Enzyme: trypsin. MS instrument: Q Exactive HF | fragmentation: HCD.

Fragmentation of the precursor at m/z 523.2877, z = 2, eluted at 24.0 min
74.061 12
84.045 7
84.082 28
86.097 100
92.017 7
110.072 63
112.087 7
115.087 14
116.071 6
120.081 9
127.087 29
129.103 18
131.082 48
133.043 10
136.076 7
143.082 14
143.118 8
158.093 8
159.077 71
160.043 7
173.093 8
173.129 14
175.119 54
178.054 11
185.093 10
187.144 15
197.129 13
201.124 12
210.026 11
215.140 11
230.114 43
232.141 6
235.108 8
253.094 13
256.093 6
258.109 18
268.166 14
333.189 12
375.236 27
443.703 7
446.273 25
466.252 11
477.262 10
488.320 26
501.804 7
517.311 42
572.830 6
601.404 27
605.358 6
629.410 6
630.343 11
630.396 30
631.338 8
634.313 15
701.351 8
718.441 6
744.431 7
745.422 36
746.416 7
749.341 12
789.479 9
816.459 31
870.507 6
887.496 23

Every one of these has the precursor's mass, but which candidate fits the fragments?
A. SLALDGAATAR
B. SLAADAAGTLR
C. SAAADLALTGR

Select C (SAAADLALTGR).

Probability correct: 0.99
Fragment annotation: 175.119 y1 | 232.141 y2 | 333.189 y3 | 446.273 y4 | 517.311 y5 | 630.396 y6 | 745.422 y7 | 816.459 y8 | 887.496 y9 | 159.077 b2 | 230.114 b3 | 158.093 y1-NH3 | 131.082 a2 | 115.087 int. AA-CO | 143.082 int. AA | 187.144 int. LT-CO | 197.129 int. LT-H2O | 215.140 int. LT | 258.109 int. AAD | 74.061 immonium T | 86.097 immonium L/I | 112.087 immonium R-NH3